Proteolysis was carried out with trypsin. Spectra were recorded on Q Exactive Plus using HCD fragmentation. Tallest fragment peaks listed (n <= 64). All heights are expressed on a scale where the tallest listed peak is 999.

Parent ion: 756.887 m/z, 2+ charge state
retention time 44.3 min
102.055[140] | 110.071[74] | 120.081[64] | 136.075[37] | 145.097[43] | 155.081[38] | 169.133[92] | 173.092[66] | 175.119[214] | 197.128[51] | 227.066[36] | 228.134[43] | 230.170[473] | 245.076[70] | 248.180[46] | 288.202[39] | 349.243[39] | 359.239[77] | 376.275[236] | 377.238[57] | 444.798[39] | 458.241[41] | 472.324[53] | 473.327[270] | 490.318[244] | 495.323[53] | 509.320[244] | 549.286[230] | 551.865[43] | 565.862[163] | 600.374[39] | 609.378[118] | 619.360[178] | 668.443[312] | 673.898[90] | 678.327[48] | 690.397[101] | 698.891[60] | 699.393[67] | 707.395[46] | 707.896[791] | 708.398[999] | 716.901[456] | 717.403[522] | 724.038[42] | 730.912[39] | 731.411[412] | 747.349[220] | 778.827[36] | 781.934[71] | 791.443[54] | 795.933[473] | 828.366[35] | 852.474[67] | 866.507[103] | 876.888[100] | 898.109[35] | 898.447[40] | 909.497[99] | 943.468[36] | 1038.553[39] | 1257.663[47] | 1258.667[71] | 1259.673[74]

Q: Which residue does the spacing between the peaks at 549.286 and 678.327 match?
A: Difference 129.041, in line with glutamate (E) (residue mass 129.043).

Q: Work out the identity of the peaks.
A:
m/z 175.12: y1 +R
m/z 288.20: y2 +L
m/z 359.24: y3 +A
m/z 472.32: y4 +L
m/z 668.44: y6 +PV
m/z 377.24: b1 +[+229.1629]-F
m/z 549.29: b3 +GD
m/z 678.33: b4 +E
m/z 866.51: y8-H3PO4
m/z 1038.55: y10-H3PO4
m/z 747.35: b5-H3PO4
m/z 943.47: b7-H3PO4
m/z 349.24: a1
m/z 707.90: precursor-H3PO4++
m/z 102.06: immonium E
m/z 120.08: immonium F
m/z 230.17: tag ion
m/z 708.40: precursor-H3PO4++ 13C

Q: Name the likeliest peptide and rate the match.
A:
1. [+229.1629]-FGDES[+79.9663]PVLALR [firm]

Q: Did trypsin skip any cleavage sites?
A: None.